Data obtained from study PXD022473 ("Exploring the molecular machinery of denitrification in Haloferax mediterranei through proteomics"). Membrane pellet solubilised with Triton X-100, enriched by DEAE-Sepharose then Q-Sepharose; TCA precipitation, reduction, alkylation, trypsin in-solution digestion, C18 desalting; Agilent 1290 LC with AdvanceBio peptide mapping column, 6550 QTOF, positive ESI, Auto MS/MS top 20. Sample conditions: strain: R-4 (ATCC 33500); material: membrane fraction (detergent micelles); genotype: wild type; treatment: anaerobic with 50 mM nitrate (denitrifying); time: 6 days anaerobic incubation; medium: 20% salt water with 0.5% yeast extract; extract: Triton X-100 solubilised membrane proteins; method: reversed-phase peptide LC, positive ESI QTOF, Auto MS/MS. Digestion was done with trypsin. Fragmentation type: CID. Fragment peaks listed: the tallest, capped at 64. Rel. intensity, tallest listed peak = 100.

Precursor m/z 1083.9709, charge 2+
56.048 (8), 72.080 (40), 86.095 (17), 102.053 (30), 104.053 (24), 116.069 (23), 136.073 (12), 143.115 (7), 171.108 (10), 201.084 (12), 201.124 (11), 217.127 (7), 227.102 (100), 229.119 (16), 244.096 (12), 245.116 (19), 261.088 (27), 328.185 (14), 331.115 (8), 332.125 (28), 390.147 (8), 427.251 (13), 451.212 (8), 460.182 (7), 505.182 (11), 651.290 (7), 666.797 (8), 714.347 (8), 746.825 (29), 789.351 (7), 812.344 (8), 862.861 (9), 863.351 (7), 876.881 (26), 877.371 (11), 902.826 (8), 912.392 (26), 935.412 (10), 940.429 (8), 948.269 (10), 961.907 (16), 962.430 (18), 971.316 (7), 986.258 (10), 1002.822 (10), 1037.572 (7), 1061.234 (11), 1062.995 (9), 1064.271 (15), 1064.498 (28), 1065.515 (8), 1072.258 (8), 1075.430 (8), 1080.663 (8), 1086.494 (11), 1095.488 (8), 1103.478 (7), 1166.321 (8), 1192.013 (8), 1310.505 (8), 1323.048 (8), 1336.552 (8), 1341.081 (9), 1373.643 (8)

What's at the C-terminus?
Proline (P).

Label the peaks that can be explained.
m/z 116.069: y1
m/z 245.116: y2
m/z 229.119: b2
m/z 328.185: b3
m/z 427.251: b4
m/z 1086.494: b9
m/z 746.825: b12^2
m/z 812.344: b13^2
m/z 876.881: b14^2
m/z 912.392: b15^2
m/z 961.907: b16^2
m/z 227.102: y2-H2O
m/z 201.124: a2
m/z 244.096: internal DQ
m/z 261.088: internal ME
m/z 72.080: imm. V
m/z 86.095: imm. L/I
m/z 104.053: imm. M

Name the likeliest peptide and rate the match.
  DLVVDMEHFYDQMEAVEP 99%